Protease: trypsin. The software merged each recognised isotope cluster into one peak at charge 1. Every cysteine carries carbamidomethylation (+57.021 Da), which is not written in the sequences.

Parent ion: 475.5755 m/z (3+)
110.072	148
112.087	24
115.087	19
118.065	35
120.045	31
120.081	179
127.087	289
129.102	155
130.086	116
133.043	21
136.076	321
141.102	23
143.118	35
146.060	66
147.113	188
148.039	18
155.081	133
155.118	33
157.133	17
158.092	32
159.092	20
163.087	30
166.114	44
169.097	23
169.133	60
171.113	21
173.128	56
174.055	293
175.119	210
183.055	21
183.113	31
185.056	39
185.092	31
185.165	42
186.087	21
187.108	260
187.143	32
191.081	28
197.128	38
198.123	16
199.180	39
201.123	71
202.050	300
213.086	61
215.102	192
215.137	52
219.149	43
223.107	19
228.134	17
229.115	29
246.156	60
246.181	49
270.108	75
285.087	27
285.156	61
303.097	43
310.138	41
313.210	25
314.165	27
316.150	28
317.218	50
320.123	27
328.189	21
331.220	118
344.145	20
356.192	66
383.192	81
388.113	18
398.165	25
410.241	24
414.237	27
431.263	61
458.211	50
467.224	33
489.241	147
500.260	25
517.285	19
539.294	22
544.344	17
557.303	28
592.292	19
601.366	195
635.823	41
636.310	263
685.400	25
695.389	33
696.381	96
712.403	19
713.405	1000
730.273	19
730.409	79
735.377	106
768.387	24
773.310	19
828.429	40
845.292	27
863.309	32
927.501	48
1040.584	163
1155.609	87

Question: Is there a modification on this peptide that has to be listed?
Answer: No reportable modification.

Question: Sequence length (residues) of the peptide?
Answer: Its length is 13 residues.

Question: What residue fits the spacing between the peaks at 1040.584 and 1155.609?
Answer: Delta = 115.025; match: aspartate (D) (residue mass 115.027).

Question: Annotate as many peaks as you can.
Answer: 175.119 y1 +R, 331.220 y2 +R, 166.114 y2++, 517.285 y4 +AD, 713.405 y6 +PV, 828.429 y7 +D, 927.501 y8 +V, 1040.584 y9 +L, 1155.609 y10 +D, 635.823 y11++ +D, 155.081 b2 +GP, 270.108 b3 +D, 158.092 y1-NH3, 313.210 y2-H2O, 500.260 y4-NH3, 695.389 y6-H2O, 696.381 y6-NH3, 127.087 a2, 328.189 internal DLV, 344.145 internal DDL, 383.192 internal DPVA, 539.294 internal PVADR, 112.087 imm R-NH3

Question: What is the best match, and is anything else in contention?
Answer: GPDDLVDPVADRR - 99%

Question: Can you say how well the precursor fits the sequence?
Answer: -0.6 ppm, based on a calculated m/z of 475.5758.